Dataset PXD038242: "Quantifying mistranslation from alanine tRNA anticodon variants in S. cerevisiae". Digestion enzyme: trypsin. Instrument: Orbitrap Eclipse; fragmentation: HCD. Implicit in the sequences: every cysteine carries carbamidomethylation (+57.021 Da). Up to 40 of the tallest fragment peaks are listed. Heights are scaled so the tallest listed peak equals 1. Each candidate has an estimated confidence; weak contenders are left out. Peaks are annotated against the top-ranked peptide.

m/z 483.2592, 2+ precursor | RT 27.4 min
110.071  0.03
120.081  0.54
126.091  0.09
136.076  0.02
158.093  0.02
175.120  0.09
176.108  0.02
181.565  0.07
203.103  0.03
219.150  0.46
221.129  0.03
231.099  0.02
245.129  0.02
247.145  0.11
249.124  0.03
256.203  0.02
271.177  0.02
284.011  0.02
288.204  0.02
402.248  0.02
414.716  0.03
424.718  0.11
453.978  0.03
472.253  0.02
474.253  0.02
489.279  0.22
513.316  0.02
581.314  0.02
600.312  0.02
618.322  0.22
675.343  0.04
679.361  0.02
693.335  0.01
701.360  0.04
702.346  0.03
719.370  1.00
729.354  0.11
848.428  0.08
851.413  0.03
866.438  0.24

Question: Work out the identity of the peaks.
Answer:
y1+ +R 175.120
y2+ +L 288.204
y3+ +N 402.248
y4+ +S 489.279
y5+ +E 618.322
y6+ +T 719.370
y7+ +F 866.438
b2+ +VF 247.145
y1-NH3+ 158.093
y2-NH3+ 271.177
y4-NH3+ 472.253
y5-H2O+ 600.312
y6-H2O+ 701.360
y6-NH3+ 702.346
y7-H2O+ 848.428
y7-H2O++ 424.718
a2+ 219.150
precursor-H2O++ 474.253
TE-CO internal 203.103
FT-CO internal 221.129
TE internal 231.099
FT internal 249.124
immonium F 120.081

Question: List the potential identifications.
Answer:
1. VFTESNLR (0.99)